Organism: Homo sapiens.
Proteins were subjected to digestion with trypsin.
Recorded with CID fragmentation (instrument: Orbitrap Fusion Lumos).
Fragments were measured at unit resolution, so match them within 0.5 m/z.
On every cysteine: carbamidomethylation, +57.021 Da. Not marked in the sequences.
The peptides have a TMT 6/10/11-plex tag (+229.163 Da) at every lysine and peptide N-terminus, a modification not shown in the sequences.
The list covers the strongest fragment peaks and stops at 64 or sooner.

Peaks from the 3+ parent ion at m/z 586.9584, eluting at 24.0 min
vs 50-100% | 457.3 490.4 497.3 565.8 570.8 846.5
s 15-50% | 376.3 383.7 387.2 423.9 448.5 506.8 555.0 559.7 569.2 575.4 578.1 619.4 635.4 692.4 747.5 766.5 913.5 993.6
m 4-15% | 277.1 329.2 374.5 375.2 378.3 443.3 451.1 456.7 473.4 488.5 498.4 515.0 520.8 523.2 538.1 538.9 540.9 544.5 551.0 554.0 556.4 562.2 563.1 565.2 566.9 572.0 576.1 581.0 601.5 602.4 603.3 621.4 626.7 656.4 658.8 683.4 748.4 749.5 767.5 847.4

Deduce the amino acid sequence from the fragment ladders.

The precursor m/z of 586.9584 at charge 3+ translates to a neutral mass of 1757.853 Da.

y ladder, starting at 19.018 for water plus a proton, read from the C-terminus:
y1 376.3: +357.3 = K(+229.16)
y2 490.4: +114.1 = N
y3 619.4: +129.0 = E
y4 766.5: +147.1 = tentatively F, or M(+15.99)
y5 913.5: +147.0 = tentatively F, or M(+15.99)
Delta (MH+ - last y): 845.4 = an unread stretch

b-ion ladder, read starting at the N-terminus, from a single proton (1.007):
b1 329.2: +328.2 = V with the terminal +229.16
b2 443.3: +114.1 = N
b(n) 747.5: +304.2 = an unread stretch
b(n) 846.5: +99.0 = V
b(n) 993.6: +147.1 = tentatively F, or M(+15.99)

The steps fix VN[gap 304.2]V[gap 147.1][gap 147.1]ENK, where a mass stands for residues that they leave open.

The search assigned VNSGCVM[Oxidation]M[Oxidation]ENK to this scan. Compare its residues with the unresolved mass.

- SGC[Carbamidomethyl]: calculated 304.084, observed 304.2
- M[Oxidation]: calculated 147.035, observed 147.1
- M[Oxidation]: calculated 147.035, observed 147.1
Calculated mass 1757.852 Da; observed 1757.853 Da.

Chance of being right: 0.99
Peak labels: 376.3 (y1 +K), 490.4 (y2 +N), 619.4 (y3 +E), 766.5 (y4 +M[Oxidation]), 383.7 (y4^2), 913.5 (y5 +M[Oxidation]), 457.3 (y5^2), 506.8 (y6^2 +V), 658.8 (y9^2 +SGC), 329.2 (b1 +V), 443.3 (b2 +N), 747.5 (b5 +SGC), 846.5 (b6 +V), 423.9 (b6^2), 993.6 (b7 +M[Oxidation]), 497.3 (b7^2), 570.8 (b8^2 +M[Oxidation]), 635.4 (b9^2 +E), 692.4 (b10^2 +N), 473.4 (y2-17), 683.4 (b10-18^2), 581.0 (precursor-18^3), 767.5 (y4 isotope), 847.4 (b6 isotope)